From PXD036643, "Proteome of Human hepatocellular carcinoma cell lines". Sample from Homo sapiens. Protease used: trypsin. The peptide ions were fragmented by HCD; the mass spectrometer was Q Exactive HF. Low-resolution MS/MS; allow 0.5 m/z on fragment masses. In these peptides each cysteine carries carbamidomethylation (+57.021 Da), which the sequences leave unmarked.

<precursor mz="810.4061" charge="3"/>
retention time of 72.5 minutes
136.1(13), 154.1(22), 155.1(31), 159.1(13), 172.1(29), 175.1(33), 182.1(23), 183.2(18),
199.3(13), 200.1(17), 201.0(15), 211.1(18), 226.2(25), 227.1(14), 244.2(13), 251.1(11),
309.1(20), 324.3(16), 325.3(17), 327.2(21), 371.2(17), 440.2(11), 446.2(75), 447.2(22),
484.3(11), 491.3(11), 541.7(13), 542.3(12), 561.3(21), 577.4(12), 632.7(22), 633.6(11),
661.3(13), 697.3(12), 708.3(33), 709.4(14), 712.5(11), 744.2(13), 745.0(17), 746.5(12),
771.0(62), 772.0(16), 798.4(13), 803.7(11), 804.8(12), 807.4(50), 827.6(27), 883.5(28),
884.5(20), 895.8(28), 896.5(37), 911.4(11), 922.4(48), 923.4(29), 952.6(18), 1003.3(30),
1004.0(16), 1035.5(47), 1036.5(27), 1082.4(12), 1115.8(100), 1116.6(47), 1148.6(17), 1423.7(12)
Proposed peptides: {"QAPQTIHLPSGEILDVFDAAER, carrying a sodium ion in place of a proton (+21.982 Da) at an undetermined site": "90%"}
Measured neutral mass: 2428.196 Da
Peak labels:
172.1 a2
175.1 y1
182.1 b2-H2O
200.1 b2
446.2 y4
447.2 y4 isotope
561.3 y5
708.3 y6
709.4 y6 isotope
744.2 y20+++
771.0 y14++
804.8 precursor-H2O+++
807.4 y7
827.6 y15++
895.8 y16++
922.4 y8
923.4 y8 isotope
952.6 y17++
1003.3 y18++
1035.5 y9
1036.5 y9 isotope
1115.8 y20++
1148.6 y10